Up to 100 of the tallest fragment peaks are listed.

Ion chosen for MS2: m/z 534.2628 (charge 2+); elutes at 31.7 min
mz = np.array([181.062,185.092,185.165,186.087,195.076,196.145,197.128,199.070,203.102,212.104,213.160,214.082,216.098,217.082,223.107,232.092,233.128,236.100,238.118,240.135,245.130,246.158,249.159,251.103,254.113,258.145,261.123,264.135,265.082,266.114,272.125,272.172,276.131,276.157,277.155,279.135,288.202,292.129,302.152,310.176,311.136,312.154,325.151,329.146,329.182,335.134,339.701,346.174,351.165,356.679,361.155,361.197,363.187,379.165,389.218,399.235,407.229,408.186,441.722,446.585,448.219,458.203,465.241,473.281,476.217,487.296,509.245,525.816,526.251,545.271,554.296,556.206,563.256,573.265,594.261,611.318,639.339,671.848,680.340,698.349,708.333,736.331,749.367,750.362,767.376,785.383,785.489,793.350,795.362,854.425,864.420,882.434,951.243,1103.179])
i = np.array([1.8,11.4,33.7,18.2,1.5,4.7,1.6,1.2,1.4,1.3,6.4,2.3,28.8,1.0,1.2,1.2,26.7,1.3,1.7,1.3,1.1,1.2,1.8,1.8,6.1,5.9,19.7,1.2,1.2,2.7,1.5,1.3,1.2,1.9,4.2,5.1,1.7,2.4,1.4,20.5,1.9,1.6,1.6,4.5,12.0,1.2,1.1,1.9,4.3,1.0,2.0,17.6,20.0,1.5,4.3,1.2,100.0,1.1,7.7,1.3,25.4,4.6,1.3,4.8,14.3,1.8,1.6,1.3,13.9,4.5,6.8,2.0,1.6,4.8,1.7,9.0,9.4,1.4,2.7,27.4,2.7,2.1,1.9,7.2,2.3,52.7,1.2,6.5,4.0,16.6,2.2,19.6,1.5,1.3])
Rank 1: ANPSSGFPYK 0.99
Modifications: none; Calculated mass: 1066.5084 Da; Precursor error: +2.5 ppm; Explained intensity: 46%; Backbone bonds with an ion: 7 of 9; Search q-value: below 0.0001; Source protein: Mitochondrial phosphate transporter (LMXM_34_4430, E9B6X2); Observed mass: 1066.511 Da; Order not fixed by the main ion series: A1-N2, Y9-K10
Identified fragments:
* 310.176 = y2
* 407.229 = y3
* 554.296 = y4
* 611.318 = y5
* 698.349 = y6
* 785.383 = y7
* 882.434 = y8
* 441.722 = y8 2+
* 186.087 = b2
* 389.218 = y3-H2O
* 680.340 = y6-H2O
* 767.376 = y7-H2O
* 864.420 = y8-H2O
* 266.114 = b3-NH3
* 214.082 = internal-SSG-H2O
* 232.092 = internal-SSG
* 254.113 = internal-PSS-H2O
* 272.125 = internal-PSS
* 292.129 = internal-SGF
* 302.152 = internal-GFP
* 329.146 = internal-PSSG
* 476.217 = internal-PSSGF
* 573.265 = internal-PSSGFP

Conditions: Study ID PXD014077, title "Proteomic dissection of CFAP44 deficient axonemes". The specimen is from Leishmania mexicana MHOM/GT/2001/U1103. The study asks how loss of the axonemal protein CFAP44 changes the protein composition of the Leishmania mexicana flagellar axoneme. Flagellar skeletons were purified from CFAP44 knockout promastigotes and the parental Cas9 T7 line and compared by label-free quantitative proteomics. Proteins were subjected to digestion with trypsin. The mass spectrometer used was Q Exactive, with HCD as the fragmentation method.